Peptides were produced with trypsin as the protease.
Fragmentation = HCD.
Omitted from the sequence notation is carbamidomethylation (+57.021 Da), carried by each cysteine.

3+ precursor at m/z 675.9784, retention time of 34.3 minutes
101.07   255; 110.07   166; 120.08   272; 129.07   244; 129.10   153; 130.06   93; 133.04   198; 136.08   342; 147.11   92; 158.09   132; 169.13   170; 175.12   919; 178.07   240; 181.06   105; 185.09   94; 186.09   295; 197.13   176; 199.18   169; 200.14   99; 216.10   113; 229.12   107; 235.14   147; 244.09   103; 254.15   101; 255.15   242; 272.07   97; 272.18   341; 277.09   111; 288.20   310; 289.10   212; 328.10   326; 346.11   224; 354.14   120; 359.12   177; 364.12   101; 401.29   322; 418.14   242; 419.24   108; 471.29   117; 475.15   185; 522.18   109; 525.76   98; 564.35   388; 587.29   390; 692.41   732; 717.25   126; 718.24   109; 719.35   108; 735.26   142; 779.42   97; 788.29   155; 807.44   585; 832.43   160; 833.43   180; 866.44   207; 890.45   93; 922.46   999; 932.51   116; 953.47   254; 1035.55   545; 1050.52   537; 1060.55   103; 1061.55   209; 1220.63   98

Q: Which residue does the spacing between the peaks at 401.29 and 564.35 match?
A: The match is tyrosine (Y): gap 163.06, residue mass 163.06.

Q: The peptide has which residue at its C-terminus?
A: R (arginine).

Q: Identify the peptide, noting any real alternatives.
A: ESM(ox)EQNAGQLDDQYIIR 99%

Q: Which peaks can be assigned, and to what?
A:
| m/z | ion |
|---|---|
| 101.07 | immonium Q |
| 129.07 | int AG |
| 136.08 | immonium Y |
| 158.09 | y1-NH3 |
| 175.12 | y1 |
| 186.09 | int NA |
| 216.10 | int DQ-CO |
| 229.12 | int LD |
| 244.09 | int DQ |
| 277.09 | int M(ox)E |
| 288.20 | y2 |
| 346.11 | b3-H2O |
| 359.12 | int DDQ |
| 364.12 | b3 |
| 401.29 | y3 |
| 475.15 | b4-H2O |
| 522.18 | int DDQY |
| 564.35 | y4 |
| 692.41 | y5 |
| 717.25 | b6-H2O |
| 718.24 | b6-NH3 |
| 735.26 | b6 |
| 788.29 | b7-H2O |
| 807.44 | y6 |
| 922.46 | y7 |
| 1035.55 | y8 |
| 1220.63 | y10 |

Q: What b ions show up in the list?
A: b3 and b6.

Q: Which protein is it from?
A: Adenylate kinase 7 (AK7, Q96M32), residues 446 to 462.

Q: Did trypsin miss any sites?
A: No.